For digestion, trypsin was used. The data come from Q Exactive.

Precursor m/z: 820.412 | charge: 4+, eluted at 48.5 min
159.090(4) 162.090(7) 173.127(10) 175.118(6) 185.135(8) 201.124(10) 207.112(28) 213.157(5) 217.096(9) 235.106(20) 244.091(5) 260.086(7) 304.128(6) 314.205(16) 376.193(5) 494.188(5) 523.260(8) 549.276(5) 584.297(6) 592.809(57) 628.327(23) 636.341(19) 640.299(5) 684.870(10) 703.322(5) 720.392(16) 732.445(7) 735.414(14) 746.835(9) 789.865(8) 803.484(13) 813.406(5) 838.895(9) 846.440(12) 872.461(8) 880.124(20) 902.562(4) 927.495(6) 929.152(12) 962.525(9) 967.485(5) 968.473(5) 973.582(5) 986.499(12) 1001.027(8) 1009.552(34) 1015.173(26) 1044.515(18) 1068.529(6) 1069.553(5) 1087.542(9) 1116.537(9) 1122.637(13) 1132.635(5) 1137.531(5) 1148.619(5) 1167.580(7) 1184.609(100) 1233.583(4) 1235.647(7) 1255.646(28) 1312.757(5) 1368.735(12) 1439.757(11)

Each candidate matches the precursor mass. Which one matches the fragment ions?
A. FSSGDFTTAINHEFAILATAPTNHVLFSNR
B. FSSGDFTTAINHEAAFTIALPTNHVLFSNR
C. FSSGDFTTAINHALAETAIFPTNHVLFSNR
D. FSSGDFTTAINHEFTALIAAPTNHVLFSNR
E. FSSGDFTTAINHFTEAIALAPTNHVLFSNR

Best fit: E
Looking at matched b and y ions, we get 21 for A, 21 for B, 19 for C, 23 for D and 26 for E.

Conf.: confident, 99%
Ions assigned:
175.12: y1
207.11: a2
213.16: internal-VL
217.10: b2-H2O
235.11: b2
260.09: internal-SGD
304.13: b3-H2O
376.19: y3
494.19: b5
523.26: y4
549.28: internal-PTNHV
584.30: y10-NH3++
592.81: y10++
628.33: y11++
636.34: y5
684.87: y12++
720.39: y13++
735.41: y6
846.44: y23+++
872.46: y7
880.12: y24+++
927.50: y17++
929.15: y25+++
967.49: y26+++
968.47: b27+++
986.50: y8
1001.03: y18++
1044.52: y29+++
1069.55: y19++
1087.54: b21-H2O++
1167.58: y10-NH3
1184.61: y10
1255.65: y11
1368.74: y12
1439.76: y13